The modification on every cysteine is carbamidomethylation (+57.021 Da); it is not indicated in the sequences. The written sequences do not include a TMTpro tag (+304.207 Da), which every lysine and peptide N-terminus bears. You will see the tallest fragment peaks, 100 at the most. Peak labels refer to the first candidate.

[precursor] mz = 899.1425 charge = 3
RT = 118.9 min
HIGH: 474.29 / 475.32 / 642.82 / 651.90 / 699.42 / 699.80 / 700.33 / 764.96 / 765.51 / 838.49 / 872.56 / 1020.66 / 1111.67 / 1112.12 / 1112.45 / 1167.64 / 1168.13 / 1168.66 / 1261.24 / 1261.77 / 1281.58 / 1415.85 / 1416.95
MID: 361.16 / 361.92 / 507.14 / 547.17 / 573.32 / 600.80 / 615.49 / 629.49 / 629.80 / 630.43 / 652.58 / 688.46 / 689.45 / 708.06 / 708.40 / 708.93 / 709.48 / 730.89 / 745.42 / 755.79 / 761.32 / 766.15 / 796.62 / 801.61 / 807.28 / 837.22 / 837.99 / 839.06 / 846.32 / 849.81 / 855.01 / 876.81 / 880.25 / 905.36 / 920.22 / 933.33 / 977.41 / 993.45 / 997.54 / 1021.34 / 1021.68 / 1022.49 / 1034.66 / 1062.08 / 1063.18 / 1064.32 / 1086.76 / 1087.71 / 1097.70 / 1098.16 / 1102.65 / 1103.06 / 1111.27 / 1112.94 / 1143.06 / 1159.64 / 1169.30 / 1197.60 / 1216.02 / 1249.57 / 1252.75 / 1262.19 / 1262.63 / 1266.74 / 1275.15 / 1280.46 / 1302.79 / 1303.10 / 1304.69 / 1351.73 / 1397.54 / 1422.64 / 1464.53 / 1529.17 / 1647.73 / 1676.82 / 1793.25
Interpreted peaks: y(2) = 361.16 | y(3) = 474.29 | y(4) = 573.32 | y(5) = 630.43 | y(6) = 745.42 | y(7) = 905.36 | y(9) = 1167.64 | y(14)^2 = 855.01 | b(4) = 688.46 | b(5) = 801.61 | b(6) = 872.56 | b(8) = 1086.76 | b(10) = 1302.79 | b(10)^2 = 651.90 | b(11) = 1415.85 | b(11)^2 = 708.40 | b(12)^2 = 764.96 | b(13)^2 = 838.49 | b(17)^2 = 1062.08 | b(18)^2 = 1111.67 | b(19)^2 = 1168.13 | b(20)^2 = 1261.24 | y(13)-H2O^2 = 796.62 | y(19)-H2O^2 = 1087.71 | b(11)-H2O^2 = 699.42 | b(18)-H2O^2 = 1102.65 | y(3) 13C = 475.32 | b(4) 13C = 689.45 | b(11) 13C = 1416.95
First choice: AQALLADVDTLLFDCDGVLWR - near certain
Theoretical neutral mass: 2694.4012 Da
Matched intensity: 43%
Bonds covered: 16 of 20
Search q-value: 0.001
Precursor neutral mass: 2694.406 Da

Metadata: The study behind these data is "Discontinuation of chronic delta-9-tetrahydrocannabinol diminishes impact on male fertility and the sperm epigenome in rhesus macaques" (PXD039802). Sample origin: Macaca mulatta. Cleavage enzyme: trypsin. Instrument | Orbitrap Fusion. The fragment scans are low resolution (about ±0.5 m/z).